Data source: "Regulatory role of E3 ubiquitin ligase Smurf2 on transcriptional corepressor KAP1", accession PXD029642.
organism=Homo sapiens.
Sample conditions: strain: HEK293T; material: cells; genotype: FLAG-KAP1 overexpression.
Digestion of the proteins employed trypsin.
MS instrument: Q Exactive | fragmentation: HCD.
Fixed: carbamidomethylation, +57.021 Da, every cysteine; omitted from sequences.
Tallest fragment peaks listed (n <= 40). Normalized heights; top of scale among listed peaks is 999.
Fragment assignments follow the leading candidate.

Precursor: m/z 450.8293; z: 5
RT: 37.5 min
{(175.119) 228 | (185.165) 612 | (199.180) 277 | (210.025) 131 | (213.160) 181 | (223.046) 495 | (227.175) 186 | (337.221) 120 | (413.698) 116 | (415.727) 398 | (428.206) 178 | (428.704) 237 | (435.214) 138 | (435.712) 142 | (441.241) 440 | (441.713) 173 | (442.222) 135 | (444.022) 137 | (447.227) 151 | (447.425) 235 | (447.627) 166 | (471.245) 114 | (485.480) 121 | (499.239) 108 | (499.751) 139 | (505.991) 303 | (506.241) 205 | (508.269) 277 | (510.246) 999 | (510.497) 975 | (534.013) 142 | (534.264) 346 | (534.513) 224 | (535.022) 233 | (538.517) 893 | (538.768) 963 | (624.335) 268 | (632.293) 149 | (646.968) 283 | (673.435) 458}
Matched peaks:
175.119  y1
415.727  y6^2
508.269  y8^2
646.968  y16^3
213.160  b2
471.245  y7-NH3^2
499.751  y8-NH3^2
185.165  a2
447.227  prec-H2O^5
447.425  prec-NH3^5
447.627  prec-NH3^5+i
Peptide call: VLVNDAQKVTEGQQERLER with a calcium ion in place of two protons (+37.947 Da); the site is not settled [40%]
Observed mass: 2249.110 Da